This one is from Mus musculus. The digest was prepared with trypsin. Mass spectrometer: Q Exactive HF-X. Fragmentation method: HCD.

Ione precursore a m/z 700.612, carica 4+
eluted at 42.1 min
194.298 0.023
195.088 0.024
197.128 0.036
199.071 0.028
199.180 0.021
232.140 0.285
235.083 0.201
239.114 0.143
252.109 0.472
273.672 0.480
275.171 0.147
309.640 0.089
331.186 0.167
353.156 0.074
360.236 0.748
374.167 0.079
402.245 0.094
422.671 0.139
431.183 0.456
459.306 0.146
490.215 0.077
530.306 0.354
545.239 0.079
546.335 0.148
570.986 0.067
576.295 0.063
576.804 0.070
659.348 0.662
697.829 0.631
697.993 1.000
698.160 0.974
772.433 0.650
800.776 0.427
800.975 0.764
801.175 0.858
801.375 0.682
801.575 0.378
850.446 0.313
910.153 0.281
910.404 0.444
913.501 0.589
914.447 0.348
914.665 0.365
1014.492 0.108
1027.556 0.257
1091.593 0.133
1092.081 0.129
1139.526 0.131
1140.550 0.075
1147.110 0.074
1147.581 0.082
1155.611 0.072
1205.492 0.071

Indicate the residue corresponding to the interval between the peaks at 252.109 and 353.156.
A difference of 101.047 is observed; it matches threonine (T), residue mass 101.048.

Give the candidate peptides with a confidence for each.
NHTHQQDIDDLKRQNALLEQQVR (0.99)

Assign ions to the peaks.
{"y3": 402.245, "y4": 530.306, "y5": 659.348, "y6": 772.433, "y14+++": 570.986, "y15++": 913.501, "y17++": 1027.556, "y18++": 1091.593, "y19++": 1155.611, "b2": 252.109, "b3": 353.156, "b4": 490.215, "b5++": 309.640, "b7++": 431.183, "b9++": 545.239, "b17++": 1014.492, "y19-NH3++": 1147.110, "b2-NH3": 235.083, "b7-NH3++": 422.671}

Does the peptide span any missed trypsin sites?
Uncut after K12 and R13; total 2.

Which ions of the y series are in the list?
y3, y4, y5, y6, y14, y15, y17, y18 and y19.